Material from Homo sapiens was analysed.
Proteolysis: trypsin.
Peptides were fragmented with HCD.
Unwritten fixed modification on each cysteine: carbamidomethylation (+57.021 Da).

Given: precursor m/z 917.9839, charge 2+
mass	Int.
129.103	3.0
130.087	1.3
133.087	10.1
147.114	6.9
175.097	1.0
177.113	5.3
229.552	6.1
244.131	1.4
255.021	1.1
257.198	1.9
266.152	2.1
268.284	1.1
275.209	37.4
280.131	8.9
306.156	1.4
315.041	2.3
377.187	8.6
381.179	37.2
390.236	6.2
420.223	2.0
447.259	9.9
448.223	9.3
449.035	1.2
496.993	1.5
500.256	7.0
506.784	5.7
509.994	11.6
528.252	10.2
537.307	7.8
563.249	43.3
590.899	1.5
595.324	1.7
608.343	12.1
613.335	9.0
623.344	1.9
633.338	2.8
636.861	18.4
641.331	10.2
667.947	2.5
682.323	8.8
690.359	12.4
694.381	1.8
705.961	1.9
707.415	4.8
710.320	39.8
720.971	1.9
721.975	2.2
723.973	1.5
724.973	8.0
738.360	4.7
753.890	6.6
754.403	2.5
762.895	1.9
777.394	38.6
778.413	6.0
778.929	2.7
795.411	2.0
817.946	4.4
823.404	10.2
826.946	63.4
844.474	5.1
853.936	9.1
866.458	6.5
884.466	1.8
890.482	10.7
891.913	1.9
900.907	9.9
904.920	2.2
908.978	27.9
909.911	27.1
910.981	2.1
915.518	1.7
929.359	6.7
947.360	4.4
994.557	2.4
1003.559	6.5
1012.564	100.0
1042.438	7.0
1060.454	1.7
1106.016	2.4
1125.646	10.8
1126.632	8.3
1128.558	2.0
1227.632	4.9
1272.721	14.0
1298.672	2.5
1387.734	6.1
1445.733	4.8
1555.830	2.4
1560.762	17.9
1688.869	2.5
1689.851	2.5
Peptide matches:
#1 (pyro)-QAPPADFIPAHVAFDKK (almost certain)
Theoretical neutral mass: 1833.9414 Da; Error: +6.5 ppm; Explained intensity: 68%; Taxon: Homo sapiens; Neutral mass: 1833.953 Da
Marked peaks: 129.103 = y1-18, 130.087 = y1-17, 147.114 = y1, 244.131 = int. DK, 257.198 = y2-18, 266.152 = int. APP, 275.209 = y2, 280.131 = b3, 306.156 = int. PAH, 377.187 = b4, 381.179 = int. PPAD, 390.236 = y3, 448.223 = b5, 506.784 = y9^2, 528.252 = int. PPADF, 537.307 = y4, 563.249 = b6, 608.343 = y5, 636.861 = y11^2, 641.331 = b13-17^2, 682.323 = a7, 694.381 = y12^2, 707.415 = y6, 710.320 = b7, 778.413 = y14^2, 795.411 = a8, 817.946 = y15-18^2, 823.404 = b8, 826.946 = y15^2, 844.474 = y7, 908.978 = prec-18^2, 915.518 = y8, 994.557 = y9-18, 1012.564 = y9, 1125.646 = y10, 1128.558 = b11, 1227.632 = b12, 1272.721 = y11, 1298.672 = b13, 1387.734 = y12, 1445.733 = b14, 1555.830 = y14, 1560.762 = b15, 1688.869 = b16